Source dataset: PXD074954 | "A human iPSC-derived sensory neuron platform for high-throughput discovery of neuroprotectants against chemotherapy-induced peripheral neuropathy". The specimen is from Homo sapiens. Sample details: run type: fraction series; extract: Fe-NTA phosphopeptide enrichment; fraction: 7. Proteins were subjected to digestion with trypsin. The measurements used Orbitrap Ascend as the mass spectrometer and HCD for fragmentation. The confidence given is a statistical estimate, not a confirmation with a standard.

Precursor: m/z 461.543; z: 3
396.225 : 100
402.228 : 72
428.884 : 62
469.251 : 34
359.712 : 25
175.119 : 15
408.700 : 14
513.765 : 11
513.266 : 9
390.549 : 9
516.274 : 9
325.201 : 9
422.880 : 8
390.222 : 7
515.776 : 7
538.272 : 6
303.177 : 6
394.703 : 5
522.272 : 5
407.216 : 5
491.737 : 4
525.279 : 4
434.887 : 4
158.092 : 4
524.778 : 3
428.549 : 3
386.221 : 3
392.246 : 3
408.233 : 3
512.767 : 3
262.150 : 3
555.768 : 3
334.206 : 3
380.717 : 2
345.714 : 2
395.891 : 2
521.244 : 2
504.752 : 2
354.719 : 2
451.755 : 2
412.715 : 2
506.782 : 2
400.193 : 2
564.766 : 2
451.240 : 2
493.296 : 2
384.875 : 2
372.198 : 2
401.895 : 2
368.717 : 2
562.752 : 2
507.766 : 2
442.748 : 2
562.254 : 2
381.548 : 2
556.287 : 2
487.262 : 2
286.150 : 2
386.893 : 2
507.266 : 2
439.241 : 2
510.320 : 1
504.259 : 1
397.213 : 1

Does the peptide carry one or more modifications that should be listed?
Yes, this peptide has a TMTpro tag on the N-terminus, phosphorylation on S4 and phosphorylation on S6.

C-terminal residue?
Arginine, R.

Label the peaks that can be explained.
158.092 (y_1-NH3), 175.119 (y_1), 286.150 (y_2-NH3), 303.177 (y_2), 325.201 (b_3^2), 359.712 (b_4-H3PO4^2), 372.198 (y_3-H3PO4), 392.246 (b_1), 408.233 (b_5-H3PO4^2), 408.700 (b_4^2), 428.884 (precursor-H3PO4^3), 469.251 (y_4-H3PO4), 491.737 (b_6-H3PO4^2), 493.296 (b_2), 555.768 (b_7-H3PO4^2)

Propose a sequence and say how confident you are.
[+304.2071]-STRS[+79.9663]PS[+79.9663]QR, 0.98